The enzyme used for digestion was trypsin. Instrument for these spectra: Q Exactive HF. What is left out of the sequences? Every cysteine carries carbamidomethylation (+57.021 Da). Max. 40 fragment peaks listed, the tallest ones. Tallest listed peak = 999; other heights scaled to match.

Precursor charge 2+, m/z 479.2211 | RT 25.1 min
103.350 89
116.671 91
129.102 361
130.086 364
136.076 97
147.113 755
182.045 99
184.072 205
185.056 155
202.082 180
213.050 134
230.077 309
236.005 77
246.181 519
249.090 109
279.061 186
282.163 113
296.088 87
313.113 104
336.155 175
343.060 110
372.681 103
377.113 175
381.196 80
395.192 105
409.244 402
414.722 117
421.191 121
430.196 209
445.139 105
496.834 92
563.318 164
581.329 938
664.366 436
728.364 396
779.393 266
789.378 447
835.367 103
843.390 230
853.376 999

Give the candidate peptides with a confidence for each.
1. NDM(ox)TAYVK (secure)

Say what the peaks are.
129.10: y1-H2O, 130.09: y1-NH3, 136.08: Imm-Y, 147.11: y1, 202.08: a2, 213.05: b2-NH3, 230.08: b2, 246.18: y2, 249.09: int(M(ox)T), 282.16: y5-H2O^2, 313.11: b3-CH4SO, 336.16: int(TAY), 377.11: b3, 409.24: y3, 563.32: y5-H2O, 581.33: y5, 664.37: y6-CH4SO, 728.36: y6, 779.39: y7-CH4SO, 843.39: y7

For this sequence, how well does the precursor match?
Theoretical m/z = 479.2209, thus error = +0.3 ppm.